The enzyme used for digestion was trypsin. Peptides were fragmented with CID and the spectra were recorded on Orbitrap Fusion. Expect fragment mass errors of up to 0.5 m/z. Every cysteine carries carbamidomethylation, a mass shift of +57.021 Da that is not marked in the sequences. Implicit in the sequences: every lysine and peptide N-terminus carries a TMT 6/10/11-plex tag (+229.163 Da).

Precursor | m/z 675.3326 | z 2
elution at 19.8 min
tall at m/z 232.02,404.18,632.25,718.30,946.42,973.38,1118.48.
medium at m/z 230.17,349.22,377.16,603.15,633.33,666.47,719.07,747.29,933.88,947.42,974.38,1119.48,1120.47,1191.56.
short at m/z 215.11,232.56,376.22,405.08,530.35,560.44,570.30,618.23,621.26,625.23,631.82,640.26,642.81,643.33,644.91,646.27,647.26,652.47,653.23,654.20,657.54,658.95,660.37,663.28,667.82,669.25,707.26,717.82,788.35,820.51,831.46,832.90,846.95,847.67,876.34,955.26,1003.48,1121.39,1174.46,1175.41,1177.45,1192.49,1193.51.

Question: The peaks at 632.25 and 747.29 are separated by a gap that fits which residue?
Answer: Difference 115.04, in line with aspartate (D) (residue mass 115.03).

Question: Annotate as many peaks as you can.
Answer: y2 +GR = 232.02 | y4 +GD = 404.18 | y6 +LD = 632.25 | y7 +D = 747.29 | y8 +E = 876.34 | y9 +P = 973.38 | b1 +F = 377.16 | b3 +PE = 603.15 | b4 +D = 718.30 | b5 +L = 831.46 | b6 +D = 946.42 | b7 +G = 1003.48 | b8 +D = 1118.48 | b9 +G = 1175.41 | y2-NH3 = 215.11 | a1 = 349.22 | p-H2O²⁺ = 666.47 | y4+i = 405.08 | y6+i = 633.33 | b6+i = 947.42 | y9+i = 974.38 | b8+i = 1119.48

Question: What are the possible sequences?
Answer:
- FPEDLDGDGR (99%)

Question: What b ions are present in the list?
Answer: b1, b3, b4, b5, b6, b7, b8 and b9.

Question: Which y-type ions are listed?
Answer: y2, y4, y6, y7, y8 and y9.

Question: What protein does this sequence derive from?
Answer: Trehalose-6-phosphate hydrolase (treC, P28904), residues 211 to 220.